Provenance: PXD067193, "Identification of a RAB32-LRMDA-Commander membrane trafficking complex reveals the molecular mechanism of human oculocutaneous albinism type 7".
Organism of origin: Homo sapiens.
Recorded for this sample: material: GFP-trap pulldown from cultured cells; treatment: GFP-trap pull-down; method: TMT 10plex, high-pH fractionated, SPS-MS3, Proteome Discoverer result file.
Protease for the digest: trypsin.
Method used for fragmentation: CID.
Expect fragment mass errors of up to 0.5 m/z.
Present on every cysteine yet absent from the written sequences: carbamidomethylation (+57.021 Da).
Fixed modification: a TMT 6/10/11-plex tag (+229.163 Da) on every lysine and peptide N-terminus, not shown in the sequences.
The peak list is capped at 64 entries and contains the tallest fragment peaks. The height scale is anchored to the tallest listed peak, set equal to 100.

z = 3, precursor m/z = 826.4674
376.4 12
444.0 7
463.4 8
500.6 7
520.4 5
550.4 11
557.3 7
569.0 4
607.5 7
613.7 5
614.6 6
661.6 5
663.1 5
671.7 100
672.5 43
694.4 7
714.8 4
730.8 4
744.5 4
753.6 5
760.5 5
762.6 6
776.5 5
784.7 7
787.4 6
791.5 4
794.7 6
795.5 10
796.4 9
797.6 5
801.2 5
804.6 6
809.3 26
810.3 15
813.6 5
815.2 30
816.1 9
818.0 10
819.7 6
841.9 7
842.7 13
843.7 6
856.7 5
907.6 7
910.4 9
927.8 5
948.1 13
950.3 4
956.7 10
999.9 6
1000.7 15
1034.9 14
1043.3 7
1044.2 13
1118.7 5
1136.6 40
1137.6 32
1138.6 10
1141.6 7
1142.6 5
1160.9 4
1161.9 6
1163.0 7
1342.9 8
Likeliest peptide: KWLLLNDPEDTSSGSK
How sure: 99%
Mods: only the fixed ones
Chemical formula: C102[13C]12H184N23[15N]3O34
Precursor mass error: +0.9 ppm
Intensity explained: 34%
Cleavages seen: 7 of 15
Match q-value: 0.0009
Protein match: Myoferlin (MYOF, Q9NZM1)
Residues the ladder does not order: K1-D7, P8-E9, S13-G14
Fragment matches:
376.4	y1
463.4	y2
607.5	y4
694.4	y5
795.5	y6
910.4	y7
1136.6	y9
569.0	y9++
671.7	b7++
784.7	b9++
1137.6	y9 iso1